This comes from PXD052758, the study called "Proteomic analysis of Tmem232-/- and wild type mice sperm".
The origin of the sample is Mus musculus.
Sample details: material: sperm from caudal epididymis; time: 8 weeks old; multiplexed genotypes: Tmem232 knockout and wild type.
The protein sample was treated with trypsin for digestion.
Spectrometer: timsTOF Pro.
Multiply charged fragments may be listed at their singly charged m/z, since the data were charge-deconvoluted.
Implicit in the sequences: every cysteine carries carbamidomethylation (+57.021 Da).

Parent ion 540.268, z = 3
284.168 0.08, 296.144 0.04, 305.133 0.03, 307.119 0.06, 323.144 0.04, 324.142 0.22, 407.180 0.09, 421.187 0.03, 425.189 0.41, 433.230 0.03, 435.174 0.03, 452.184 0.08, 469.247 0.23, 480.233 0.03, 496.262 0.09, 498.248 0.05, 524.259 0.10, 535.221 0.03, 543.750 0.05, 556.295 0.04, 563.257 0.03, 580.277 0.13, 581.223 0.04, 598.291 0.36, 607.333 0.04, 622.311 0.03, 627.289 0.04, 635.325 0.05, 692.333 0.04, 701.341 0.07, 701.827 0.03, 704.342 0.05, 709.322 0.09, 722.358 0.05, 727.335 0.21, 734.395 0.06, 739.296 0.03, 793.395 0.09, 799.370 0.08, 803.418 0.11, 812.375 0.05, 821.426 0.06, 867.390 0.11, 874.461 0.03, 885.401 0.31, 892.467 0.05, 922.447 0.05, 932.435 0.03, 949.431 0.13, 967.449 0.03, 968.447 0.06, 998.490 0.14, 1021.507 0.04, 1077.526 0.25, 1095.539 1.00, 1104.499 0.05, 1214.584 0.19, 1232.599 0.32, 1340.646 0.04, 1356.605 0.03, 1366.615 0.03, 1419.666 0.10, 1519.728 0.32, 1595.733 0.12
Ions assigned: y(2) +HK (284.168); y(4) +GQ (469.247); y(5) +E (598.291); y(6) +E (727.335); y(8) +SA (885.401); y(9) +L (998.490); y(10) +P (1095.539); y(11) +H (1232.599); y(13) +TW (1519.728); b(4) (524.259); b(6) +PL (734.395); b(7) +S (821.426); b(8) +A (892.467); b(9) +E (1021.507); y(5)-H2O (580.277); y(6)-H2O (709.322); y(8)-H2O (867.390); y(10)-H2O (1077.526); y(11)-H2O (1214.584); b(7)-H2O (803.418); b(8)-H2O (874.461); a(4) (496.262); internal GQH (323.144); internal WH (324.142); internal TWH-H2O (407.180); internal TWH (425.189); internal EGQH (452.184)
Shortlist:
1. VTWHPLSAEEGQHK: 99%
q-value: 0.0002
Source protein: Collagen alpha-1(XIV) chain (Col14a1, Q80X19)
Location: 643-656
Organism: Mus musculus
Order not shown by the fragments: T2-W3, G11-Q12, H13-K14